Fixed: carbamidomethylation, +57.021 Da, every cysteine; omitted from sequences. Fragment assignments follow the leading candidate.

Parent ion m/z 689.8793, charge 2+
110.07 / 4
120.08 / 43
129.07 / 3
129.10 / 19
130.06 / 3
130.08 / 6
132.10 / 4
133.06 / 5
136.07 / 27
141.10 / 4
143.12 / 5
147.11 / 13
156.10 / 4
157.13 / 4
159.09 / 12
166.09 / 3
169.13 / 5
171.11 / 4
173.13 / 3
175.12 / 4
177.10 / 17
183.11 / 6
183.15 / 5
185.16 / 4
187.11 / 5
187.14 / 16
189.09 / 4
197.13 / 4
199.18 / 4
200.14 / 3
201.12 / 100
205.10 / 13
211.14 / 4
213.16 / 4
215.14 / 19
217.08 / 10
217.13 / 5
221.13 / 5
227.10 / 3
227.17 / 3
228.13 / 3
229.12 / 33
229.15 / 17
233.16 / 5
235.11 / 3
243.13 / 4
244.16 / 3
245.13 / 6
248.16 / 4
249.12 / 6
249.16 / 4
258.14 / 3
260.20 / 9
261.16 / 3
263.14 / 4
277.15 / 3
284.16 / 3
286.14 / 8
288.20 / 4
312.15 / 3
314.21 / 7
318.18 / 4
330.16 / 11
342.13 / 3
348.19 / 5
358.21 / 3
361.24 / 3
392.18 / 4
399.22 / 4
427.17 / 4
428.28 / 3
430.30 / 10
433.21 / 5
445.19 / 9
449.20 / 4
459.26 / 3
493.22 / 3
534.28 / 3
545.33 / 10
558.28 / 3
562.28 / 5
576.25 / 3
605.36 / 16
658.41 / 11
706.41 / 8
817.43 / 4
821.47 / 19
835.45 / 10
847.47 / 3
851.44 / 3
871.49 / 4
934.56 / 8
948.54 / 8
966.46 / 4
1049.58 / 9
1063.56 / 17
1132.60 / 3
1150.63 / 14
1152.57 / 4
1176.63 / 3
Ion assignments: 147.11 -> y1 +K, 260.20 -> y2 +L, 430.30 -> y4 +GI, 545.33 -> y5 +D, 658.41 -> y6 +I, 821.47 -> y7 +Y, 934.56 -> y8 +L, 1049.58 -> y9 +D, 1150.63 -> y10 +T, 229.12 -> b2 +DI, 330.16 -> b3 +T, 445.19 -> b4 +D, 558.28 -> b5 +L, 129.10 -> y1-H2O, 130.08 -> y1-NH3, 312.15 -> b3-H2O, 201.12 -> a2, 286.14 -> internal IDG, 392.18 -> internal DLY, 449.20 -> internal YIDG, 136.07 -> Y immonium
Rank 1: DITDLYIDGILK, probability 0.99
Elemental formula: C63H103N13O21; Calculated monoisotopic mass: 1377.7391 Da; Mass error: +3.6 ppm; Explained intensity: 42%; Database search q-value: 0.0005

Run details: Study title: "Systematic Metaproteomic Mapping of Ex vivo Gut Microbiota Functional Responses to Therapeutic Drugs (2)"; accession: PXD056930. Digested with trypsin. Fragmentation: HCD; instrument: Orbitrap Exploris 480.